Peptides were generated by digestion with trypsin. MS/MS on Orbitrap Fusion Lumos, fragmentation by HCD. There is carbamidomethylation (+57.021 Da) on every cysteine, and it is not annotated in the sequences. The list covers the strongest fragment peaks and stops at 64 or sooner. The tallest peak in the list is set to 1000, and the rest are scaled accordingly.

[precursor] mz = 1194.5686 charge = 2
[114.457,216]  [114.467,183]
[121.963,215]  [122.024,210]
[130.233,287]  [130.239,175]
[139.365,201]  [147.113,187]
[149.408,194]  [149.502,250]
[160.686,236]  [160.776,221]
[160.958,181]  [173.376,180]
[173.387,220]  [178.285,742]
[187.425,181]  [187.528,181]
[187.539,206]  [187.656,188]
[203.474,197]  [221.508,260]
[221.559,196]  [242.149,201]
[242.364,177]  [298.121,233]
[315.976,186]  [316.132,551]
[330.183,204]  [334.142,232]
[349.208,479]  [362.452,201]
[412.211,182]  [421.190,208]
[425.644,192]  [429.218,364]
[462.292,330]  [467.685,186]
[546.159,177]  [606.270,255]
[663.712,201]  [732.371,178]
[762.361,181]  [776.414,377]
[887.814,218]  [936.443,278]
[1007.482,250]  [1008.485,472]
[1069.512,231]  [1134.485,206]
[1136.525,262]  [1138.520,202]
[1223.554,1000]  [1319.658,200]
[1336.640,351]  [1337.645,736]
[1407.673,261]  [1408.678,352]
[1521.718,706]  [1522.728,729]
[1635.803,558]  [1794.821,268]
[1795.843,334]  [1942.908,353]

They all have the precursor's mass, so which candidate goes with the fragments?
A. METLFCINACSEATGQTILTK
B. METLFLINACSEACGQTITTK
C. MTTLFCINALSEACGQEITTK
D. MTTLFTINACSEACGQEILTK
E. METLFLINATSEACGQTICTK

Candidate C. How many b and y ions match? 1 for A, 3 for B, 13 for C, 3 for D and 1 for E.

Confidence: 0.99
What each peak is: 1223.554: y11+, 1522.728: y14+ isotope, 1521.718: y14+, 316.132: b3-H2O+, 349.208: y3+, 776.414: y7+, 429.218: b4-H2O+, 1408.678: y13+ isotope, 1336.640: y12+, 462.292: y4+, 936.443: y8+, 1794.821: y16+, 1136.525: y10+, 1407.673: y13+, 1007.482: y9+, 334.142: b3+, 1069.512: y19-H2O++, 421.190: internal-LFC, 147.113: y1+